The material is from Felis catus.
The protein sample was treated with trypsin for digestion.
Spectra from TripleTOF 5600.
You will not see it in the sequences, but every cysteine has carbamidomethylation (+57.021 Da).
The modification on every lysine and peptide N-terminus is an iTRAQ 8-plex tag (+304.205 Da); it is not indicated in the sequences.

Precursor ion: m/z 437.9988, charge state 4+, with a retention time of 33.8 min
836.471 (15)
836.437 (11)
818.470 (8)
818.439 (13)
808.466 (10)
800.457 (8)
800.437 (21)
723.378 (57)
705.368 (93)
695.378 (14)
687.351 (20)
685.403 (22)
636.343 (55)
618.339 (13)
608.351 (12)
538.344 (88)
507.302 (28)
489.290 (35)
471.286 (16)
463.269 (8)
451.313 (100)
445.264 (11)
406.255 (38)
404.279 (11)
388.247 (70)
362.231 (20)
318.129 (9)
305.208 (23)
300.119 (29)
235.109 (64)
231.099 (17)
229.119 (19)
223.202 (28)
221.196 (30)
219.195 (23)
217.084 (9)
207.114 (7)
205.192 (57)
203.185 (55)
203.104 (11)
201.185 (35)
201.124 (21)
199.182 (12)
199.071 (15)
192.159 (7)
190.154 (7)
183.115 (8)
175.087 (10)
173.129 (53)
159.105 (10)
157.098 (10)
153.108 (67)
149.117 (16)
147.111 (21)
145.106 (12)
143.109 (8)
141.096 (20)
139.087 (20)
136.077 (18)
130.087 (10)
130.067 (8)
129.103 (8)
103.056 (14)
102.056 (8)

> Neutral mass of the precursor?
A neutral mass of 1747.966 Da follows from (m/z − 1.00728) × 4.

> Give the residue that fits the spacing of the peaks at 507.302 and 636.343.
The gap amounts to 129.041; the matching residue is glutamate (E) at residue mass 129.043.

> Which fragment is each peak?
intact tag 305.208; b1 406.255; y1 451.313; b2-H2O 489.290; b2 507.302; y2 538.344; a3 608.351; b3 636.343; a4 695.378; b4-H2O 705.368; b4 723.378; y4 800.437; b5-H2O 818.439

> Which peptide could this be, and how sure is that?
#1 TTESLIDFSK: 99%

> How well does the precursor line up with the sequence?
The theoretical m/z is 438.0027, which gives an error of -8.9 ppm.

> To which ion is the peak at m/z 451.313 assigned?
m/z 451.313 is identified as y1, representing the last residue (K), charge 1+.

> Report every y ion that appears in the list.
y1, y2 and y4.

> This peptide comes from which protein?
3-hydroxyacyl-CoA dehydrogenase (HADH, A0ABI7YAW0), residues 199 to 208.